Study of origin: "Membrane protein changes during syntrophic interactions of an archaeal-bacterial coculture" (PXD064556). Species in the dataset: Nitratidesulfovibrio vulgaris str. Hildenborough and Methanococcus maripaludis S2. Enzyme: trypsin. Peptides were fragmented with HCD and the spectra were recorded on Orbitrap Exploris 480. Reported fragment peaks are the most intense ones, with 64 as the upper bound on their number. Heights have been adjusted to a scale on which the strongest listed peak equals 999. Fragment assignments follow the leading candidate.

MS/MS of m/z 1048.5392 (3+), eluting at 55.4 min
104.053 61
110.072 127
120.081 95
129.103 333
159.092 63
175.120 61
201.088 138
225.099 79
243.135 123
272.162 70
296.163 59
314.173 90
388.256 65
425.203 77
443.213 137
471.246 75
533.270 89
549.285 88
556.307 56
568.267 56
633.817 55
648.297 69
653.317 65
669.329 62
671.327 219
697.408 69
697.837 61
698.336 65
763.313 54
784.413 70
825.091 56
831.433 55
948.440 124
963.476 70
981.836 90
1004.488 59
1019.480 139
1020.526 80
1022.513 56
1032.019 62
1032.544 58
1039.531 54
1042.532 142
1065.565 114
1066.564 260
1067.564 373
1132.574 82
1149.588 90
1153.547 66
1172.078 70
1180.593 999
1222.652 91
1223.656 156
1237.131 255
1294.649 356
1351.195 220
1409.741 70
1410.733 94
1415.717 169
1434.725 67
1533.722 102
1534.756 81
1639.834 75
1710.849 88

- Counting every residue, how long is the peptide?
  The peptide has 29 residues.

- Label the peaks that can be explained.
  * 175.120 = y1 +R
* 533.270 = y5
* 648.297 = y6 +D
* 948.440 = y9 +GKD
* 1019.480 = y10 +A
* 1132.574 = y11 +L
* 1032.019 = y19++
* 1180.593 = y22++ +PAE
* 1237.131 = y23++ +I
* 1294.649 = y24++ +D
* 1351.195 = y25++ +L
* 1415.717 = y26++ +E
* 981.836 = y27+++ +L
* 201.088 = b2 +EA
* 314.173 = b3 +L
* 443.213 = b4 +E
* 556.307 = b5 +L
* 671.327 = b6 +D
* 784.413 = b7 +I
* 1172.078 = y22-NH3++
* 296.163 = b3-H2O
* 425.203 = b4-H2O
* 653.317 = b6-H2O
* 1042.532 = prec-H2O+++
* 243.135 = internal LE
* 471.246 = internal LELD
* 120.081 = Imm-F
* 159.092 = Imm-W

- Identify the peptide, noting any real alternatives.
  EALELDIPAELRAAFEGWLAGKDDAEASR
Confidence: almost certain, 99%
Likely co-fragmented peptide: HTVPNSADLSMLAGALEGEVENEFELGLAK (3+, m/z 1047.86): y4 388.256, b5 549.285, y10 1149.588, y13 1434.725